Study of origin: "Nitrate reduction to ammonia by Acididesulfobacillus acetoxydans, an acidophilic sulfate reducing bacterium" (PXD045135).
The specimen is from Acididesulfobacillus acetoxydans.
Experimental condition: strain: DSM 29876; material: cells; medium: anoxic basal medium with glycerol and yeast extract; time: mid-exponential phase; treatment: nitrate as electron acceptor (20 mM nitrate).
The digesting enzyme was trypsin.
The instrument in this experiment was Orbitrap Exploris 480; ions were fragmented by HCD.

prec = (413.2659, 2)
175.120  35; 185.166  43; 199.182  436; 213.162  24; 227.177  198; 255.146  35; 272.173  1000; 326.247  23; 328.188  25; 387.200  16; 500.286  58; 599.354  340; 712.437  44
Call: LIVIDPR [99%]
Modified residues: none | Monoisotopic mass: 824.5120 Da | Precursor mass error: +6.4 ppm | Explained intensity: 100% | Cleavages seen: 6 of 6 | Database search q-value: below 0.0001 | Residues whose order the peaks leave open: none
Peak labels:
  175.120 y_1 +R
  272.173 y_2 +P
  387.200 y_3 +D
  500.286 y_4 +I
  599.354 y_5 +V
  712.437 y_6 +I
  227.177 b_2 +LI
  326.247 b_3 +V
  255.146 y_2-NH3
  199.182 a_2
  185.166 IV-CO internal
  213.162 IV internal
  328.188 VID internal